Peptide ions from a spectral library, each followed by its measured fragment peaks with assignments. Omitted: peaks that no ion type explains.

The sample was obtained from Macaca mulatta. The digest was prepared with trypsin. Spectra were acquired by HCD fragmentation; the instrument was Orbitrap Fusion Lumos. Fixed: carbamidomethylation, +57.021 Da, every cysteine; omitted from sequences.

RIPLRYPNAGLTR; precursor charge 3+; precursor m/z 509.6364
MZ=136.076|INT=967 imm(Y)
MZ=175.119|INT=483 y1
MZ=318.720|INT=328 b5(2+)
MZ=503.964|INT=999 prec-NH3(3+)
MZ=619.405|INT=326 b5-NH3
MZ=626.373|INT=262 b11(2+)
MZ=629.361|INT=795 y11(2+)
MZ=676.896|INT=370 b12(2+)
MZ=685.902|INT=511 y12(2+)
MZ=728.408|INT=619 y7
MZ=782.470|INT=314 b6-NH3
Confidence: firm, 99%